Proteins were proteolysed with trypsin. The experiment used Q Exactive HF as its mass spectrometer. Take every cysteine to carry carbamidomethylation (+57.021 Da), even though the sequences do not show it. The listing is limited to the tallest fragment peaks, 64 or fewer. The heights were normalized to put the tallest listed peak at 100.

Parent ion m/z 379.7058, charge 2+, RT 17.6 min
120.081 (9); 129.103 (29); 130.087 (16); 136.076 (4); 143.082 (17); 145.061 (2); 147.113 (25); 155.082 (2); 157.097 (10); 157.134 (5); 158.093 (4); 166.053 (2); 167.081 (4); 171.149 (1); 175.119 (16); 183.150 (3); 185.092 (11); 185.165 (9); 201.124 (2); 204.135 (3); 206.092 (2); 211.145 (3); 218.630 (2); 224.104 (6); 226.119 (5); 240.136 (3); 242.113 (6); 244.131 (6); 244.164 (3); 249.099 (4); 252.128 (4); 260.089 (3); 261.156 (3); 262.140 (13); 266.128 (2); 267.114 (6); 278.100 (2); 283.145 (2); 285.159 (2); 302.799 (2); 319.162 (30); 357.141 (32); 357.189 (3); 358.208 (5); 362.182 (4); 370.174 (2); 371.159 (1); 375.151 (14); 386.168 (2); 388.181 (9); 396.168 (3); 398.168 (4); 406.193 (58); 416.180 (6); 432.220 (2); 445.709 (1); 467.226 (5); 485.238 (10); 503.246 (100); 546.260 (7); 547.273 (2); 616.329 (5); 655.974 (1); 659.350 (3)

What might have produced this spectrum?
#1 AAIPSGDK - very high

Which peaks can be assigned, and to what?
129.10: y1-H2O; 130.09: y1-NH3; 143.08: b2; 145.06: int. SG; 147.11: y1; 157.10: int. PS-CO; 167.08: int. PS-H2O; 183.15: int. IP-CO; 185.09: int. PS; 211.15: int. IP; 224.10: int. PSG-H2O; 242.11: int. PSG; 244.13: y2-H2O; 252.13: y5^2+; 260.09: int. SGD; 262.14: y2; 319.16: y3; 357.14: int. PSGD; 388.18: y4-H2O; 406.19: y4; 485.24: y5-H2O; 503.25: y5; 616.33: y6